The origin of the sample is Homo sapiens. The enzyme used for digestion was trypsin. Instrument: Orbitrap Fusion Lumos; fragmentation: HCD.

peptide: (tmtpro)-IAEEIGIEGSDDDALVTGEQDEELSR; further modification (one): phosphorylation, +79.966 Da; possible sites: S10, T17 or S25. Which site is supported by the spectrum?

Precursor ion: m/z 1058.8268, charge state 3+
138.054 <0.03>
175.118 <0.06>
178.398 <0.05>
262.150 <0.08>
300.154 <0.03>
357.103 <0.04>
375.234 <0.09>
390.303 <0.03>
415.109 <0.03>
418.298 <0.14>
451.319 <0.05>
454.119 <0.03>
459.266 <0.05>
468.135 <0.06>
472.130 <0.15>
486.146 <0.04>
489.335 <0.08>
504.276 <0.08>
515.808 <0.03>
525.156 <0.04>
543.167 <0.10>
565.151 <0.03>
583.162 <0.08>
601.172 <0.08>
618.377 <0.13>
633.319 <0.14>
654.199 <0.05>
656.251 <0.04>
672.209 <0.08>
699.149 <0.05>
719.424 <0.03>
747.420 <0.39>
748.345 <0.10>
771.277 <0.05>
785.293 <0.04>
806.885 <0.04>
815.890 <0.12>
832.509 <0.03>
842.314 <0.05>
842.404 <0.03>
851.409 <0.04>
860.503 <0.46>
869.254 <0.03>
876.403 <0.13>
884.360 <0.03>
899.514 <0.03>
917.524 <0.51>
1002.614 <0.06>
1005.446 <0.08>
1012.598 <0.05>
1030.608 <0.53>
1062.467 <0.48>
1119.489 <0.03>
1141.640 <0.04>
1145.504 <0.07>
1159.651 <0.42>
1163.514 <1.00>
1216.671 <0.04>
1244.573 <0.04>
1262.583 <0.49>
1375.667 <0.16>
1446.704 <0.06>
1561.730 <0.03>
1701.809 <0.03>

The site turns out to be S10: (tmtpro)-IAEEIGIEGS(ph)DDDALVTGEQDEELSR. The ion evidence from y10 at 1163.514, y11 at 1262.583 and y12 at 1375.667 matches a modified S10 and not a modification on T17. Ion evidence (y9 at 1062.467, y10 at 1163.514 and y11 at 1262.583) fits S10, not S25.

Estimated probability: 0.99
Peaks accounted for:
y1	175.118
y2	262.150
y3	375.234
y4	504.276
y5	633.319
y6	748.345
y7	876.403
y8	1005.446
y9	1062.467
y10	1163.514
y11	1262.583
y12	1375.667
y13	1446.704
y14	1561.730
b1	418.298
b2	489.335
b3	618.377
b4	747.420
b5	860.503
b6	917.524
b7	1030.608
b8	1159.651
b9	1216.671
y10-H2O	1145.504
y11-H2O	1244.573
b6-H2O	899.514
b7-H2O	1012.598
b8-H2O	1141.640
b14-H3PO4	1701.809
a1	390.303
a4	719.424
a5	832.509
a7	1002.614
int. EIG	300.154